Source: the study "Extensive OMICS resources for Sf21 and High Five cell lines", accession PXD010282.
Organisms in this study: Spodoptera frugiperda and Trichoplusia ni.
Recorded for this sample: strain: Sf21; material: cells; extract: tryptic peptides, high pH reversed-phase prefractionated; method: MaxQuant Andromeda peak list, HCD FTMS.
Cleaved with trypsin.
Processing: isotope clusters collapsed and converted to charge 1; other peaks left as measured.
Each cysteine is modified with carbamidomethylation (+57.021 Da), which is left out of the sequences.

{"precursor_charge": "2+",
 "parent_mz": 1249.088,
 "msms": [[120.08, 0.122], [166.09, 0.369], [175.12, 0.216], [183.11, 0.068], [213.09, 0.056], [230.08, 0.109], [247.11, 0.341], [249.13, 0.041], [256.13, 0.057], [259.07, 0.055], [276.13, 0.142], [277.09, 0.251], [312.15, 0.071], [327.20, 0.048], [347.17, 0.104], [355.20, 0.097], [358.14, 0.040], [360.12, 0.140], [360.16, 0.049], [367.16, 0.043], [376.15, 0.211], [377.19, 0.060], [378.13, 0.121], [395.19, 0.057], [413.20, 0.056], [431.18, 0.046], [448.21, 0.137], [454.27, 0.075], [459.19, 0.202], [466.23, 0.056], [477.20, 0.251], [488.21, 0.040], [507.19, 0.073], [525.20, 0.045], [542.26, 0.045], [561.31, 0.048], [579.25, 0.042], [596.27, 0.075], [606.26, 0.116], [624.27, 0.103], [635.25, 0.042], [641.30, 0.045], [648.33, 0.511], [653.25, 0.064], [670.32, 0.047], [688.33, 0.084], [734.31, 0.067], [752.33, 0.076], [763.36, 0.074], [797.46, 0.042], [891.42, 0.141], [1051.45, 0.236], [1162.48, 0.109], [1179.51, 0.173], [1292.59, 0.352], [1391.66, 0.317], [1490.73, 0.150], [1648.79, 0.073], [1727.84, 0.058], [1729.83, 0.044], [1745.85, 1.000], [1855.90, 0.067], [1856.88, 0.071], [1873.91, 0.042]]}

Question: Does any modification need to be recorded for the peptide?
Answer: Yes, oxidation on M2.

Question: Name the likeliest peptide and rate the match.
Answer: VM[+15.9949]ETFQPSAVVLQCGADSLTGDR [0.99]

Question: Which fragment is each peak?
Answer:
- Imm-F, 120.08
- y1, 175.12
- b2-CH4SO, 183.11
- b2, 247.11
- internal TF, 249.13
- internal PSA, 256.13
- internal M[+15.9949]E-H2O, 259.07
- internal FQ, 276.13
- internal M[+15.9949]E, 277.09
- b3-CH4SO, 312.15
- y3, 347.17
- internal PSAV, 355.20
- b3-H2O, 358.14
- b3, 376.15
- b4-CH4SO, 413.20
- y4, 448.21
- internal PSAVV, 454.27
- b4-H2O, 459.19
- b4, 477.20
- internal M[+15.9949]ETF, 525.20
- a5, 596.27
- b5-H2O, 606.26
- b5, 624.27
- y6, 648.33
- b6-CH4SO, 688.33
- b6-H2O, 734.31
- b6, 752.33
- y7, 763.36
- y9, 891.42
- y10, 1051.45
- y11-NH3, 1162.48
- y11, 1179.51
- y12, 1292.59
- y13, 1391.66
- y14, 1490.73
- y16, 1648.79
- y17-H2O, 1727.84
- y17, 1745.85
- y18-H2O, 1855.90
- y18-NH3, 1856.88
- y18, 1873.91

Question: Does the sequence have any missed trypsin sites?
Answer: Zero missed sites.

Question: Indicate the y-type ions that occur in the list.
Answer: y1, y3, y4, y6, y7, y9, y10, y11, y12, y13, y14, y16, y17 and y18.